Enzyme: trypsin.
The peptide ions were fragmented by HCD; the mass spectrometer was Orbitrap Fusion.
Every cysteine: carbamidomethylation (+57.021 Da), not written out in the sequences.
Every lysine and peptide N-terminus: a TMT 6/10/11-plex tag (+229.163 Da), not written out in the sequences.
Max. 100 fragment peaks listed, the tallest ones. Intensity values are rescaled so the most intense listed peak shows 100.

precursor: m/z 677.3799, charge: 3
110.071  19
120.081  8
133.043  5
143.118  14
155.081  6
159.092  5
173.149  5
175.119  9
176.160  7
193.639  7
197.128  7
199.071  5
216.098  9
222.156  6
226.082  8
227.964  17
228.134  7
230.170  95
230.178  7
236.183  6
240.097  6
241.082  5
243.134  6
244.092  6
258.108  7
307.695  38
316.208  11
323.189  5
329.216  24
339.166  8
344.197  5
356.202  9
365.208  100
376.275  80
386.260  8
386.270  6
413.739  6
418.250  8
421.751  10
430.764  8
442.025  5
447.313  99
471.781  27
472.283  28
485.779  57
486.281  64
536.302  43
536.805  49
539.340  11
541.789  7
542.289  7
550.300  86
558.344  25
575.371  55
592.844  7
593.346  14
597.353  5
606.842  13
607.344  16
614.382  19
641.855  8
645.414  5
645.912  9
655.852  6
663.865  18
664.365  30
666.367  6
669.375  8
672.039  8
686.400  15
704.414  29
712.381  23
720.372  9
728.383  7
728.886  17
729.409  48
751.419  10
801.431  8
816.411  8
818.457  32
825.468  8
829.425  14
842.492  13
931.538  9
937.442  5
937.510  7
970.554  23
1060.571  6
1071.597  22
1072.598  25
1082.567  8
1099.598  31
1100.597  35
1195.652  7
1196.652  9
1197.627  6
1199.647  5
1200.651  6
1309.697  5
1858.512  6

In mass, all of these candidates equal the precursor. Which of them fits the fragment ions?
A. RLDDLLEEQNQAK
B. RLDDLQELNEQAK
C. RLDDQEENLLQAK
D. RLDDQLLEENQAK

Select B (RLDDLQELNEQAK).

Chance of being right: 0.99
Ion assignments: {"b4++": 365.208, "y2": 447.313, "cleaved tag": 230.170, "b7++": 550.300, "y1": 376.275, "b6++ isotope": 486.281, "b6++": 485.779, "y3": 575.371, "b4": 729.409, "b3++": 307.695, "b7 isotope": 1100.597, "y5": 818.457, "b7": 1099.598, "y4": 704.414, "y3-NH3": 558.344, "a7 isotope": 1072.598, "b4-NH3": 712.381, "b6": 970.554, "a7": 1071.597, "b3": 614.382, "b9++": 663.865, "b8++ isotope": 607.344, "y4-H2O": 686.400, "b5": 842.492, "b8++": 606.842, "b5++": 421.751, "b8-NH3 isotope": 1196.652, "internal NE-CO": 216.098, "y6": 931.538, "b4-H2O++": 356.202, "y5-NH3": 801.431, "b5-NH3": 825.468, "internal NE-H2O": 226.082, "b7-NH3": 1082.567, "b7-NH3++ isotope": 542.289, "b7-NH3++": 541.789, "b10++": 728.383, "internal QE": 258.108, "b1++": 193.639, "b8-NH3": 1195.652, "internal LN": 228.134, "internal NE": 244.092, "b1": 386.270, "internal EL": 243.134, "internal QE-H2O": 240.097, "b3-NH3": 597.353, "b9-NH3": 1309.697, "y4-NH3++": 344.197}